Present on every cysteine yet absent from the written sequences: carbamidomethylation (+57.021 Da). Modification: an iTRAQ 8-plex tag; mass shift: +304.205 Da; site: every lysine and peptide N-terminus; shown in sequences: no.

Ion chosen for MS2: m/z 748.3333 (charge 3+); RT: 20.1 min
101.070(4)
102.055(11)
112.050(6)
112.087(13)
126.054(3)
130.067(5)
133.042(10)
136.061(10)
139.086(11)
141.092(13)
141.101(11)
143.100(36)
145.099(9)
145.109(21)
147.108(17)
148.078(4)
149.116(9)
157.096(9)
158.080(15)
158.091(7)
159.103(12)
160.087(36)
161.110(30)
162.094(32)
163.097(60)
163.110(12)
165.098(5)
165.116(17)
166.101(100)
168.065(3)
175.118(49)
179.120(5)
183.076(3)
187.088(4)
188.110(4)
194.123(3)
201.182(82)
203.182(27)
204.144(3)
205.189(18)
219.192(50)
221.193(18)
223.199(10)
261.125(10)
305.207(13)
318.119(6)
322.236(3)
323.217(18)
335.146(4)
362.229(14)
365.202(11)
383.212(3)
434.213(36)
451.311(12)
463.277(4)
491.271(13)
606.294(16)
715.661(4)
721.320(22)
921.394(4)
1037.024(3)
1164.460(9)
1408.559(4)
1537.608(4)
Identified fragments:
mz,ion
175.118,y1 +R
335.146,y2 +C
434.213,y3 +V
362.229,b1 +G
491.271,b2 +E
606.294,b3 +D
721.320,b4 +D
158.091,y1-NH3
318.119,y2-NH3
1164.460,b8-H3PO4
463.277,a2
715.661,prec-H3PO4 3+
102.055,imm E
112.087,imm R-NH3
133.042,imm C(cam)
305.207,intact tag
Call: GEDDCVS[+79.9663]DKDVCR, probability 0.99
Formula: C72[13C]14H144N25[15N]2O36PS2; Monoisotopic mass: 2241.9857 Da; Precursor error: -3.4 ppm

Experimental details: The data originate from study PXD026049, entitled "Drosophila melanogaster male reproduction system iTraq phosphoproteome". Organism of origin: Drosophila melanogaster. Recorded for this sample: material: male reproductive system (testis, accessory gland, ejaculatory duct, ejaculatory bulb); extract: TiO2 phosphopeptide enrichment; mixed conditions: Wolbachia wMel-infected and uninfected males, 3 replicates each. Proteins were proteolysed with trypsin. Spectra were recorded on Q Exactive HF using HCD fragmentation.